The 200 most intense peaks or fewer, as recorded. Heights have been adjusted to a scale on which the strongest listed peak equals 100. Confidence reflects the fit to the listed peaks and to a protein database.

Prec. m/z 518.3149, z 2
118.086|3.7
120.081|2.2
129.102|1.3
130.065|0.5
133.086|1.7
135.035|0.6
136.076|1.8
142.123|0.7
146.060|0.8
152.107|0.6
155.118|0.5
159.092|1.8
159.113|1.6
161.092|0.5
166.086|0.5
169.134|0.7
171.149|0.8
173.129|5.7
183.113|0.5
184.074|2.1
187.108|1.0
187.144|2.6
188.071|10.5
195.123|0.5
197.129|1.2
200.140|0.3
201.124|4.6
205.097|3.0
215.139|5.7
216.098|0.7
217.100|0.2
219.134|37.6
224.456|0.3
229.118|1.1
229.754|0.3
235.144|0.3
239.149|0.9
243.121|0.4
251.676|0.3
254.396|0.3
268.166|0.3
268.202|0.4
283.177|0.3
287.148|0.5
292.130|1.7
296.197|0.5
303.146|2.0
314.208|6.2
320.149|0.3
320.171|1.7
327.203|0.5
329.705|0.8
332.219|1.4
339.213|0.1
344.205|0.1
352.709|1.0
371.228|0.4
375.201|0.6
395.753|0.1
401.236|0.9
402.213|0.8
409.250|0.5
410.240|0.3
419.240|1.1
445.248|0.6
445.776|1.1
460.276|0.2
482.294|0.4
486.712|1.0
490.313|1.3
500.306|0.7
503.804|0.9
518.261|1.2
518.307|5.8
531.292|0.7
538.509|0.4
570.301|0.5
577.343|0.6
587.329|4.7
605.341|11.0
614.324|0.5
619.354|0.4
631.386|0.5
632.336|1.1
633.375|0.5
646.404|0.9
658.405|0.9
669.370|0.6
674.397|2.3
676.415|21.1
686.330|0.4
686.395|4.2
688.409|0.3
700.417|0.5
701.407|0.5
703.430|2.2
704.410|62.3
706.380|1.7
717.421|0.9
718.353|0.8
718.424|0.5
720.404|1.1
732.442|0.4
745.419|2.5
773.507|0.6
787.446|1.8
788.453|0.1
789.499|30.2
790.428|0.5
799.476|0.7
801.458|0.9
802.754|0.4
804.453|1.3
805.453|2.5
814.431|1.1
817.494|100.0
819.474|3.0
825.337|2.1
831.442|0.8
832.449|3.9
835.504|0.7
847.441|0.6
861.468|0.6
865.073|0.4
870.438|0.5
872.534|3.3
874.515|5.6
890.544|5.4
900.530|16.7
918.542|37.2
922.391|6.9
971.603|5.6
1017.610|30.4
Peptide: YRVVSVLTV (confidence 99%)
Modified residues: none; Molecular formula: C48H82N12O13; Backbone bonds with an ion: 6 of 8; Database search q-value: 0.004
Fragment annotation: y1 = 118.086; y2 = 219.134; y3 = 332.219; b2 = 320.171; b3 = 419.240; b5 = 605.341; b6 = 704.410; b6²⁺ = 352.709; b7 = 817.494; b7²⁺ = 409.250; b8 = 918.542; y2-H2O = 201.124; y3-H2O = 314.208; b2-NH3 = 303.146; b3-NH3 = 402.213; b5-H2O = 587.329; b6-H2O = 686.395; b7-H2O = 799.476; b8-H2O = 900.530; a5 = 577.343; a6 = 676.415; a7 = 789.499; a8 = 890.544; int. VS-CO = 159.113; int. VS = 187.108; int. LT-CO = 187.144; int. LT-H2O = 197.129; int. LT = 215.139; immonium Y = 136.076

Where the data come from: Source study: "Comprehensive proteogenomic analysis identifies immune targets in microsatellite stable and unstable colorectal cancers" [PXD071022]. The sample material stems from Homo sapiens. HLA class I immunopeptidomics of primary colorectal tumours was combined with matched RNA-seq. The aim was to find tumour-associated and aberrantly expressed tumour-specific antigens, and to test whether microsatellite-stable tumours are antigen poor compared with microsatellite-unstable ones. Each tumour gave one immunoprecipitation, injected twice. The sample: material: primary tumor tissue (colon); clinical group: colorectal adenocarcinoma; extract: HLA class I peptides (W6/32 immunoprecipitation). The experiment did not involve protease digestion of the sample. Instrument = Orbitrap Ascend.